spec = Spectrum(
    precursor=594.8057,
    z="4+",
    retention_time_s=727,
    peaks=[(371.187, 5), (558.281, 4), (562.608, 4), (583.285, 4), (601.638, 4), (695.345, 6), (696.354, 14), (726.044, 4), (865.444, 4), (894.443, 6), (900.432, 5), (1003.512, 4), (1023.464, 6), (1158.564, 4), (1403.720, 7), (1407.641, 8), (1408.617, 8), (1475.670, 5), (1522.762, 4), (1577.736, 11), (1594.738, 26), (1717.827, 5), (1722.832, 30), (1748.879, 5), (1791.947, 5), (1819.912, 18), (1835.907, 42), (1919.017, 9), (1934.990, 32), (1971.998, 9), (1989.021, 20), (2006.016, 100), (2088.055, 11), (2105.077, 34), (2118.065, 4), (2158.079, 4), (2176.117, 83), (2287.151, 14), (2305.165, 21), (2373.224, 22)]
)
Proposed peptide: AEAVAVLKGEQEKEAQHKDQPA, probability 0.99
Mods: none
Chemical formula: C101H166N30O36
Theoretical neutral mass: 2375.2081 Da
Error: -6.1 ppm
Explained intensity: 71%
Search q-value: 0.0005
Order not fixed by the main ion series: G9-K13, A15-Q16, K18-P21
Assignments:
  2006.016 y18
  2176.117 y20
  1835.907 y16
  2105.077 y19
  1934.990 y17
  1722.832 y15
  1594.738 y14
  2305.165 y21
  2287.151 b21
  2088.055 y19-NH3
  894.443 y8
  695.345 y6
  1023.464 y9
  371.187 b4
  2158.079 y20-H2O
  558.281 y5
  726.044 y20(3+)
  1003.512 y18(2+)

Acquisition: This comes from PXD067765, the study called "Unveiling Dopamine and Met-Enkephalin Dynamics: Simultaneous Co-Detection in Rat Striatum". The sample comes from Rattus norvegicus. Sample details: material: striatal slice releasate; extract: C18 microbead capture. Protease treatment was omitted before the peptides were measured. These spectra were measured on timsTOF Pro 2.